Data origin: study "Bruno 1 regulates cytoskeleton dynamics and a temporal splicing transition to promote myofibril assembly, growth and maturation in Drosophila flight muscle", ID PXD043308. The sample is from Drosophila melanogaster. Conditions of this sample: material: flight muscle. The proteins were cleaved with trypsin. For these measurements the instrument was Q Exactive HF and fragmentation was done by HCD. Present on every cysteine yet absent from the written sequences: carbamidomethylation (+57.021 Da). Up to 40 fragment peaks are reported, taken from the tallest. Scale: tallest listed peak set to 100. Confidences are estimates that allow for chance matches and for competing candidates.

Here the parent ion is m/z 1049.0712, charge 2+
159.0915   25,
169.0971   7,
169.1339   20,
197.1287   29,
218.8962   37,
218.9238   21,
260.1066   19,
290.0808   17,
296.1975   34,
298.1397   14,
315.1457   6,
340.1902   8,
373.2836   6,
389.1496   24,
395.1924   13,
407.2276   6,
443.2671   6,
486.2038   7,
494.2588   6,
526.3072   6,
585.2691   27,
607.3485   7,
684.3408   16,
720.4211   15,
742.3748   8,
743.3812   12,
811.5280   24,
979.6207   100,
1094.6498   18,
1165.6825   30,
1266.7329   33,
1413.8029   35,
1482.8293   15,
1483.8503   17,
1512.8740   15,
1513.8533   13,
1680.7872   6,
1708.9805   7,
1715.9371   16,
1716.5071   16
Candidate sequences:
- VCEPVVFTADPAPEIVLLK	very strong, 99%
PTMs: only the fixed ones | Precursor mass error: +2.4 ppm | Matched intensity: 69% | Backbone bonds with an ion: 11 of 18 | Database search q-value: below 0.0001 | Protein match: Protein Obscurin (Obsc, A8DYP0) | Location: 1933-1951 | Taxon: Drosophila melanogaster | Precursor neutral mass: 2096.128 Da
Marked peaks:
mz,ion
373.2836,y3
811.5280,y7
979.6207,y9
1094.6498,y10
1165.6825,y11
1266.7329,y12
1413.8029,y13
1512.8740,y14
1708.9805,y16
260.1066,b2
389.1496,b3
486.2038,b4
585.2691,b5
684.3408,b6
169.0971,internal PA
169.1339,internal PV-CO
197.1287,internal PV
290.0808,internal CE
296.1975,internal PVV
298.1397,internal APE
340.1902,internal PEI
395.1924,internal PAPE
443.2671,internal PVVF
607.3485,internal PAPEIV